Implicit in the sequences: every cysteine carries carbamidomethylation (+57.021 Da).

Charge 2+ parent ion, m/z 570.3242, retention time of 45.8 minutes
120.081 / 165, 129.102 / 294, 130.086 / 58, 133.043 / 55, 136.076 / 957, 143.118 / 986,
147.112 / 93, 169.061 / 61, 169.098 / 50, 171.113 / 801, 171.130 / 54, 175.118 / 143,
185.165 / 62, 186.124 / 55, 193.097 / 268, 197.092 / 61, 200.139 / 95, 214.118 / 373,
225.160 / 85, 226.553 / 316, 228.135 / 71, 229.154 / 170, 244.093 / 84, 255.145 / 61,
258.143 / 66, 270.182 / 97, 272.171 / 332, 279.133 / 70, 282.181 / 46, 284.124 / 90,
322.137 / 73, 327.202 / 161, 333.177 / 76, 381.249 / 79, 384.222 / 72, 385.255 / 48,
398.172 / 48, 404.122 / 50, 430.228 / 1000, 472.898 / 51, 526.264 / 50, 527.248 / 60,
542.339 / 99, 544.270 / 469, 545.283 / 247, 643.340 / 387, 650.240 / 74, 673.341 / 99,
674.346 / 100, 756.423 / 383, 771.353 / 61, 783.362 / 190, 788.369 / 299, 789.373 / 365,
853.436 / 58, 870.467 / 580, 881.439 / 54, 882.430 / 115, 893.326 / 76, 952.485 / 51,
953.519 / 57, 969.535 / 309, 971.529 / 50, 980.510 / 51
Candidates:
1) AVVNLVNPGEK (99%)
Calculated mass: 1138.6346 Da
Share of listed intensity explained: 55%
Backbone bonds with an ion: 8 of 10
Taxon: Fervidobacterium pennivorans
Cleavage: one end was not made by the enzyme
Peak identities:
ion	m/z
y1-H2O	129.102
y1-NH3	130.086
a2	143.118
y1	147.112
b2	171.113
VN-CO internal	186.124
NL-CO internal	200.139
VN internal	214.118
NL internal	228.135
y2-H2O	258.143
b3	270.182
PGE internal	284.124
VNL internal	327.202
y3	333.177
b4	384.222
y4	430.228
y5-H2O	526.264
y5-NH3	527.248
y5	544.270
y6	643.340
y7	756.423
y8-NH3	853.436
y8	870.467
y9	969.535

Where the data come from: organism=Fervidobacterium pennivorans DSM 9078. The sample: strain: DSM 9078; genome: CP003260. Cleavage enzyme: trypsin. The instrument was Orbitrap Exploris 480.